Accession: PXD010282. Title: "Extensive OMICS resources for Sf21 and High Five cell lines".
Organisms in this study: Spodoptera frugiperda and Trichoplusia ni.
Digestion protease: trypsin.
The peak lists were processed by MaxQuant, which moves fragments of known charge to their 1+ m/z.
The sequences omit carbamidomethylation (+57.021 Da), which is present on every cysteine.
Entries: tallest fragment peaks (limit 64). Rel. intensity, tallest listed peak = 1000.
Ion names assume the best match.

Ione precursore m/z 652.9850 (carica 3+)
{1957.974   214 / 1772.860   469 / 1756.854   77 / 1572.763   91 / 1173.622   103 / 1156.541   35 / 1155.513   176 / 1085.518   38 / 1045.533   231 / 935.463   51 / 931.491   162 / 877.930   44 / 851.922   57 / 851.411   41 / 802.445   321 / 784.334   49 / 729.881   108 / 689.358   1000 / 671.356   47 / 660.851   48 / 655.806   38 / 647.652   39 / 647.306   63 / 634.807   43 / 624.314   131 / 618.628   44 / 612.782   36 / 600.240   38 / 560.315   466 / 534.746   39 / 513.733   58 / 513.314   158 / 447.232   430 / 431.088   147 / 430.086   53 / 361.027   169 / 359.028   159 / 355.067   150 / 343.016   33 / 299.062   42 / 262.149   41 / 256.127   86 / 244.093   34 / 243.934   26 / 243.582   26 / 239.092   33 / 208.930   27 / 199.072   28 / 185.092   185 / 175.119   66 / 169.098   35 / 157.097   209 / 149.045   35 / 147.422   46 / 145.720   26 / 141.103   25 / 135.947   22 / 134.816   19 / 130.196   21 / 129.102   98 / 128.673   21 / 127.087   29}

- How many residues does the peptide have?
  It contains 17 residues.

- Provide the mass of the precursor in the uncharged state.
  1955.933 Da [(m/z − 1.00728) × 3].

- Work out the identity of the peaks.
  PA-CO internal: 141.10
a2: 157.10
PA internal: 169.10
y1: 175.12
b2: 185.09
NE internal: 244.09
b3: 256.13
y2: 262.15
y4: 447.23
b9 2+: 513.73
y5: 560.32
b11 2+: 634.81
prec-NH3 3+: 647.31
y11 2+: 660.85
y6-H2O: 671.36
y6: 689.36
b7: 784.33
y7: 802.45
y14 2+: 851.41
y15-H2O 2+: 877.93
y8: 931.49
y16 2+: 935.46
y9: 1045.53
b10: 1155.51
y10: 1173.62
y13: 1572.76
y15: 1772.86

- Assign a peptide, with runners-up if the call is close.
  SPAEDHFKNEIELGQSR [99%]

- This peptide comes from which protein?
  tRNA-t(6)A37 methylthiotransferase (LOC113498034, A0A7E5VZG2, Trichoplusia ni), residues 111 to 127.